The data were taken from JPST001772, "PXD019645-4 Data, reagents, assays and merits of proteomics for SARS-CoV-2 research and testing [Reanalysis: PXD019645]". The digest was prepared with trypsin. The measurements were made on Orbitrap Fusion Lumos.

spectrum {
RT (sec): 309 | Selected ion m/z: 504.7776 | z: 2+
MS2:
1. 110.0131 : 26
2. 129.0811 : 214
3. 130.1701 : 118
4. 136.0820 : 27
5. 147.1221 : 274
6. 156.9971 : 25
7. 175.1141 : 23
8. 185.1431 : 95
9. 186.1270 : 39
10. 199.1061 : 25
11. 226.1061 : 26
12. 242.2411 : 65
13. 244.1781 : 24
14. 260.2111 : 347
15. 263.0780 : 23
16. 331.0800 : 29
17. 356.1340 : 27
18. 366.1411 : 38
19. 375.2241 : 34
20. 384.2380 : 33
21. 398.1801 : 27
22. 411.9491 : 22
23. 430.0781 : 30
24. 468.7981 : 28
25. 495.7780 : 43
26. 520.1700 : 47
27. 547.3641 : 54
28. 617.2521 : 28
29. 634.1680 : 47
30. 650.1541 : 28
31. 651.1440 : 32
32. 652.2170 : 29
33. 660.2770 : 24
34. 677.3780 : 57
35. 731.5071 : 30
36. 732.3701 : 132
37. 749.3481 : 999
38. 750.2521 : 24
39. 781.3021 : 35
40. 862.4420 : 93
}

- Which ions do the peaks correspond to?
  y3 (375.2241), b3 (384.2380), b6 (749.3481), b7 (862.4420), precursor-H2O++ (495.7780)

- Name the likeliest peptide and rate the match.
  RNLYSDLK
Assignment confidence: almost certain, 98%
Runners-up: n/a

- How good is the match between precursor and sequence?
  Theoretical m/z = 504.7773, thus error = +0.6 ppm.

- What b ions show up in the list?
  b3, b6 and b7.

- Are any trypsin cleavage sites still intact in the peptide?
  Missed cleavage count: 1; located after R1.

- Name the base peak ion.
  The identity of the m/z 749.3481 peak is b6: the first 6 residues (RNLYSD), charge 1+.